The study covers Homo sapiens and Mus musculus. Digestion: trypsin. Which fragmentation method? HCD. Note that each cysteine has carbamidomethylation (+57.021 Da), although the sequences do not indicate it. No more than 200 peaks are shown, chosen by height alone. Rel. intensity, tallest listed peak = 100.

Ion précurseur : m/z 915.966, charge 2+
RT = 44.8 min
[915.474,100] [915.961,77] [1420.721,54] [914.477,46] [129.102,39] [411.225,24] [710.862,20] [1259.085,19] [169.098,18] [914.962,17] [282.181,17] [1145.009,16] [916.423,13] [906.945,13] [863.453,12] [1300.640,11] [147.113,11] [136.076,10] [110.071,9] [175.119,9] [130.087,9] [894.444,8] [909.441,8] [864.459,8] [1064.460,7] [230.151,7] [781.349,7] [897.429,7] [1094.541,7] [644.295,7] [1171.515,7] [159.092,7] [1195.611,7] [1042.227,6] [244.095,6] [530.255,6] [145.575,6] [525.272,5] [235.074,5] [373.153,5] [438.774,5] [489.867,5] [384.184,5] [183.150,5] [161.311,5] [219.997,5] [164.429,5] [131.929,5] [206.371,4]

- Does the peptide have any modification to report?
  No.

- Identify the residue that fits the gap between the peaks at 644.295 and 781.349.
  Between the peaks lies a gap of 137.054, matching histidine (H), for which the residue mass is 137.059.

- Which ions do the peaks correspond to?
  110.071 -> imm. H, 129.102 -> y1-H2O, 130.087 -> y1-NH3, 147.113 -> y1, 169.098 -> b2, 282.181 -> b3, 411.225 -> b4, 530.255 -> y5, 644.295 -> y6, 710.862 -> y13²⁺, 781.349 -> y7, 894.444 -> y8, 1094.541 -> y10, 1195.611 -> y11, 1420.721 -> y13

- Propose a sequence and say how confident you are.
  PALEPQTTVIHNPDGNK (confident, 99%)